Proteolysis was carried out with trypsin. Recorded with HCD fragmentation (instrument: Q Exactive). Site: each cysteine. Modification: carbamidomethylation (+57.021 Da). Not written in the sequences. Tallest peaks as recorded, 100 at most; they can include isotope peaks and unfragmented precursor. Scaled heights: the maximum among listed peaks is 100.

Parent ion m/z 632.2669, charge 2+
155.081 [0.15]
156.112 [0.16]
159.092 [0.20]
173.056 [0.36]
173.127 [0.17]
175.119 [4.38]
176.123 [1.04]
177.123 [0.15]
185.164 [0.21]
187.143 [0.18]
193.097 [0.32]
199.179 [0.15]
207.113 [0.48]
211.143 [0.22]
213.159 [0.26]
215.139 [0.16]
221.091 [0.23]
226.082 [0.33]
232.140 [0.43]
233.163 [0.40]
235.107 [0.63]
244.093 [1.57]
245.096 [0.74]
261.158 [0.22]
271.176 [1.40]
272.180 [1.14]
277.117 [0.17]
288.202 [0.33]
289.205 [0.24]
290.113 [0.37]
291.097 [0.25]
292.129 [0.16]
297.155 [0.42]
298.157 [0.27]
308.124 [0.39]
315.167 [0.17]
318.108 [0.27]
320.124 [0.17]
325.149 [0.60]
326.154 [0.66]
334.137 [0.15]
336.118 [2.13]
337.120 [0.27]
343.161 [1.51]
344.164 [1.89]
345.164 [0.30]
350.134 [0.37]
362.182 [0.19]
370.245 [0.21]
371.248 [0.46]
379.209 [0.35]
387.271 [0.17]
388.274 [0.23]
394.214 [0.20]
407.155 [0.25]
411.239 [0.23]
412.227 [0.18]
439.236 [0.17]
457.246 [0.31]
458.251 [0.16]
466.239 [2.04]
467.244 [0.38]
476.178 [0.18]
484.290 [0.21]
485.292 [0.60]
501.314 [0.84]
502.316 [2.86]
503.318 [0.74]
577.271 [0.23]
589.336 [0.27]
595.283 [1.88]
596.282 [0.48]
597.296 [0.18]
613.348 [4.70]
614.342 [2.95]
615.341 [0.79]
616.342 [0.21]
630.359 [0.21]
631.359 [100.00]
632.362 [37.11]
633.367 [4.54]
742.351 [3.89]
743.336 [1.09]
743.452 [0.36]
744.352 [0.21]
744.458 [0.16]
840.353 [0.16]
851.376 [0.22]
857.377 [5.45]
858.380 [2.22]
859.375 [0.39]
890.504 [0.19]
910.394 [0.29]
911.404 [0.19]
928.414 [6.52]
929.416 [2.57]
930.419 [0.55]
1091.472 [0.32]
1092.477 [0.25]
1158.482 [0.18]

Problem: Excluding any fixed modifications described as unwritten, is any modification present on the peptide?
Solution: No, none.

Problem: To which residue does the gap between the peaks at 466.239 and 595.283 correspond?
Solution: With a residue mass of 129.043, glutamate (E) matches the gap of 129.044.

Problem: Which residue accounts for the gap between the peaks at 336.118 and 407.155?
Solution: gap=71.037; residue=alanine (A); residue mass=71.037

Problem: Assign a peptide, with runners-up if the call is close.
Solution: DGYADFESFGR 0.99

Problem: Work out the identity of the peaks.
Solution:
928.414,y8
857.377,y7
175.119,y1
742.351,y6
929.416,y8 13C
858.380,y7 13C
336.118,b3
466.239,y4
595.283,y5
176.123,y1 13C
235.107,internal YA
930.419,y8 13C2
207.113,internal YA-CO
596.282,y5 13C
232.140,y2
308.124,a3
467.244,y4 13C
350.134,internal YAD
173.056,b2
379.209,y3
193.097,internal GY-CO
1091.472,y9
318.108,b3-H2O
337.120,b3 13C
1092.477,y9 13C
407.155,b4
577.271,y5-H2O
221.091,internal GY
362.182,y3-NH3
277.117,internal FE
292.129,internal GYA
840.353,y7-NH3
334.137,internal ADF

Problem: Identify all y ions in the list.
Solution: y1, y2, y3, y4, y5, y6, y7, y8 and y9.

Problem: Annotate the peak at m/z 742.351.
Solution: The signal at m/z 742.351 is annotated y6: the last 6 residues (FESFGR), charge 1+.

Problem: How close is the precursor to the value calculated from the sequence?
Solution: theoretical_mz=632.2675; error=-0.9 ppm.

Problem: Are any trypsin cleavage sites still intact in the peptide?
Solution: There are none.